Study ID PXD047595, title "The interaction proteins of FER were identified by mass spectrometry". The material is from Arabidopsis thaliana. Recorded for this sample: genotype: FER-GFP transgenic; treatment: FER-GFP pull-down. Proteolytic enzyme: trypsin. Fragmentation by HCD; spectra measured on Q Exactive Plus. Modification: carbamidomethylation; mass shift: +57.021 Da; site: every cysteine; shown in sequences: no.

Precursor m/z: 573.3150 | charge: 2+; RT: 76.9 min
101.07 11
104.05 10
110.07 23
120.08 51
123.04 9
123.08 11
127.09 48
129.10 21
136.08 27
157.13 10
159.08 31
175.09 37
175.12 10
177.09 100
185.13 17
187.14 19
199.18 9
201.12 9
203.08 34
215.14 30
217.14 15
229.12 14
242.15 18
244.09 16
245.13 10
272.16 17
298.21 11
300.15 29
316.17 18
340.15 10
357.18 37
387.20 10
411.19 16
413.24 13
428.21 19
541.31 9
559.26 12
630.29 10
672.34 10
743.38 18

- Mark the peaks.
  immonium Q	101.07
immonium M	104.05
y2-H2O	159.08
a2	175.09
y2	177.09
b2	203.08
y3-H2O	272.16
internal IAI	298.21
internal DIA	300.15
b3	316.17
internal LQD	357.18
internal DIAI	413.24
internal QDIA	428.21
b5	559.26
b6	672.34
b7	743.38

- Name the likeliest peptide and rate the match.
  AMLQDIAILTG
Posterior probability: 0.99
Next best: none close

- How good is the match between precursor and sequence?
  Referenced to the computed m/z of 573.3154, the error is -0.7 ppm.

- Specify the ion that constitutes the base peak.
  For m/z 177.09, the assignment is y2: the last 2 residues (TG), charge 1+.

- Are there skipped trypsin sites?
  No, none.